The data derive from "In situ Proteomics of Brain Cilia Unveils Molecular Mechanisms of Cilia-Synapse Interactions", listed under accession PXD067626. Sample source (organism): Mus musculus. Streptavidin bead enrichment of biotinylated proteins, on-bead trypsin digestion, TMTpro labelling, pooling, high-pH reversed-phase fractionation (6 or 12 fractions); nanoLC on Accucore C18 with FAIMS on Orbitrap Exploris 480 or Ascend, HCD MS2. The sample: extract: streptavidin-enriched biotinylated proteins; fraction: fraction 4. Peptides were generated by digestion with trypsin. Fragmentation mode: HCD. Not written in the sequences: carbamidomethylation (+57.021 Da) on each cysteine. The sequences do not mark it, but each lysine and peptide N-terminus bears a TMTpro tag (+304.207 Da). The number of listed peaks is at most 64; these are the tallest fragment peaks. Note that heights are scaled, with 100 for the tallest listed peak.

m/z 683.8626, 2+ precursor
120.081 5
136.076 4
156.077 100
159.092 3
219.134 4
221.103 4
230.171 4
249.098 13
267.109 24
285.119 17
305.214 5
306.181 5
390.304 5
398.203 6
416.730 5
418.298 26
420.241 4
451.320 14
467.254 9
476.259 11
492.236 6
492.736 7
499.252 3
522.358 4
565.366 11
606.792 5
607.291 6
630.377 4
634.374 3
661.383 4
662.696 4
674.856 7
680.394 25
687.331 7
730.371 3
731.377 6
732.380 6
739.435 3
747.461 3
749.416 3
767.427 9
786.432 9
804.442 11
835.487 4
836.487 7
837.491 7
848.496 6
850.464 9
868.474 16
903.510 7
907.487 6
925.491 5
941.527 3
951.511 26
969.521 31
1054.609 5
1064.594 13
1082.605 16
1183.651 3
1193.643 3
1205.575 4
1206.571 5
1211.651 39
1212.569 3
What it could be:
1. LFDSTTLEH (99%)
Formula: C55[13C]7H96N12[15N]2O20; Precursor error: +0.4 ppm; Bond coverage: 8 of 8; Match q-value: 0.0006; Taxon: Mus musculus; Measured neutral mass: 1365.711 Da; Cleavage: one end was not made by the enzyme; Order not fixed by the main ion series: none
Peaks accounted for: y1 = 156.077, b8 = 1211.651, b6 = 969.521, b1 = 418.298, b6-18 = 951.511, b3 = 680.394, y2-18 = 267.109, y2 = 285.119, b7 = 1082.605, b5 = 868.474, b7-18 = 1064.594, b2 = 565.366, b4 = 767.427, b5-18 = 850.464, y6 = 687.331, parent-18^2+ = 674.856, y3 = 398.203, cleaved tag = 305.214, a1 = 390.304, Imm-F = 120.081, a7 = 1054.609, a6 = 941.527, a8 = 1183.651, y4 = 499.252, b8-18 = 1193.643, a4 = 739.435, b4-18 = 749.416